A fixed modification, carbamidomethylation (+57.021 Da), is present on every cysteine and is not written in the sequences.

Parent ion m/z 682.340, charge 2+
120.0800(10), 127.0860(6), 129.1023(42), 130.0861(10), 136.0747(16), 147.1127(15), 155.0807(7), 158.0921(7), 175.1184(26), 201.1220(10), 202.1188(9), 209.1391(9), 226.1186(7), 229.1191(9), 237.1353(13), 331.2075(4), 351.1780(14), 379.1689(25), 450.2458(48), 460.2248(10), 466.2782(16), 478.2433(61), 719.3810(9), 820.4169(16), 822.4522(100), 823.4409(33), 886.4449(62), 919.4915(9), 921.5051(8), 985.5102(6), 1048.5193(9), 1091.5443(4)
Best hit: GPSHVPSVSPPM(ox)R
Confidence: 0.90
Monoisotopic mass: 1362.6714 Da; Organism: Rattus norvegicus; Precursor neutral mass: 1362.665 Da
Annotated peaks:
mz,ion
886.4449,y_8
478.2433,b_5
450.2458,a_5
175.1184,y_1
379.1689,b_4
351.1780,a_4
460.2248,b_5-H2O
155.0807,b_2
158.0921,y_1-NH3
127.0860,a_2
985.5102,y_9

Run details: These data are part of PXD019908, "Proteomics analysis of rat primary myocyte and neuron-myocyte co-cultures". The biological material was derived from Rattus norvegicus. Peptides were generated by digestion with trypsin. Instrument of acquisition: Q Exactive.